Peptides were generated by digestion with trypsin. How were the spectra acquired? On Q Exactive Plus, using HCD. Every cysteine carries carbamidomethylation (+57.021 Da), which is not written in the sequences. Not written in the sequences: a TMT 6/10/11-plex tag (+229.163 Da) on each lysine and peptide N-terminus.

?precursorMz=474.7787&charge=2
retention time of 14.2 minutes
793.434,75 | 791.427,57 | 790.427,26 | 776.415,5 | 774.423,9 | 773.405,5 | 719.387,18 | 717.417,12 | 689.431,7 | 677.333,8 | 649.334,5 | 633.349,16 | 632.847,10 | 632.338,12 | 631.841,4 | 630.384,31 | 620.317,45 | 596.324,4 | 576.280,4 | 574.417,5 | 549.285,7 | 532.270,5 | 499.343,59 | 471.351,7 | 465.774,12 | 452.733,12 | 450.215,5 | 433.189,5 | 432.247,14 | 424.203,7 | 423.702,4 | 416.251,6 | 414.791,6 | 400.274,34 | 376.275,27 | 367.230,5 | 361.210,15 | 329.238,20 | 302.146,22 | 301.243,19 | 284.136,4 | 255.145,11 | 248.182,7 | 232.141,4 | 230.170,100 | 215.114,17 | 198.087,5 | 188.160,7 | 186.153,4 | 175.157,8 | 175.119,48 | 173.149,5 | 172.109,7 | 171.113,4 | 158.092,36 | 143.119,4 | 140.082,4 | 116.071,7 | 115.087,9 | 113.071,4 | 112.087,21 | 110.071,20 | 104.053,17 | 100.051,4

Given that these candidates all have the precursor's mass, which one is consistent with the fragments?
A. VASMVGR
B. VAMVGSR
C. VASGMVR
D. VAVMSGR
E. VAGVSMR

VAVMSGR, listed as D. Counting the matched b and y ions gives 8 for A, 7 for B, 6 for C, 10 for D and 6 for E.

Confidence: 99%
Interpreted peaks:
230.170 tag ion
499.343 b3
175.119 y1
620.317 y6
158.092 y1-NH3
400.274 b2
630.384 b4
302.146 y3-NH3
112.087 imm(R-NH3)
329.238 b1
301.243 a1
104.053 imm(M)
215.114 y2-NH3
465.774 parent-H2O^2+
717.417 b5
471.351 a3
549.285 y5
450.215 y4
433.189 y4-NH3
143.119 internal AV-CO
232.141 y2
171.113 internal AV